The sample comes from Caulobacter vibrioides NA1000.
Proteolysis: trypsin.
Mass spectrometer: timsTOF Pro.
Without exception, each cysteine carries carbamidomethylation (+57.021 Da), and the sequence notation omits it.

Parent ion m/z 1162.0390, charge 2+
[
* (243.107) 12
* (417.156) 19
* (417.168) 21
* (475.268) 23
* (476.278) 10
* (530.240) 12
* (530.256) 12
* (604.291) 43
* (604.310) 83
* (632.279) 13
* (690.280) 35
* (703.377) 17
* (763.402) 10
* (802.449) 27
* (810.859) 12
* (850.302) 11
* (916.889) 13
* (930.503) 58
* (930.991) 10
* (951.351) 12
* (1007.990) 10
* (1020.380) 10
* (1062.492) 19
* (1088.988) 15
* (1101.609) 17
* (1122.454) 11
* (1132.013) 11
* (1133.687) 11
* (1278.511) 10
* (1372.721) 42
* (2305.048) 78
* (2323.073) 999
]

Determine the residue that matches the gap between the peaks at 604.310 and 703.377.
Observed difference: 99.067. Matching residue: valine (V). Residue mass: 99.068.

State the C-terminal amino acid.
Lysine, i.e. K.

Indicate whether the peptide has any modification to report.
None.

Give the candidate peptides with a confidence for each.
AETDICCTSANAVQVVEWAAK - 99%

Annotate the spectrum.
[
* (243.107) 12 n/a
* (417.156) 19 b4
* (417.168) 21 n/a
* (475.268) 23 y4
* (476.278) 10 n/a
* (530.240) 12 b5
* (530.256) 12 n/a
* (604.291) 43 n/a
* (604.310) 83 y5
* (632.279) 13 n/a
* (690.280) 35 b6
* (703.377) 17 y6
* (763.402) 10 n/a
* (802.449) 27 y7
* (810.859) 12 n/a
* (850.302) 11 b7
* (916.889) 13 n/a
* (930.503) 58 y8
* (930.991) 10 n/a
* (951.351) 12 b8
* (1007.990) 10 n/a
* (1020.380) 10 b9-H2O
* (1062.492) 19 n/a
* (1088.988) 15 n/a
* (1101.609) 17 n/a
* (1122.454) 11 n/a
* (1132.013) 11 n/a
* (1133.687) 11 n/a
* (1278.511) 10 n/a
* (1372.721) 42 y13
* (2305.048) 78 n/a
* (2323.073) 999 precursor
]

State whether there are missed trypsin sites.
Zero.

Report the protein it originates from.
Quinolinate synthase (nadA, B8H2F3), residues 162 to 182.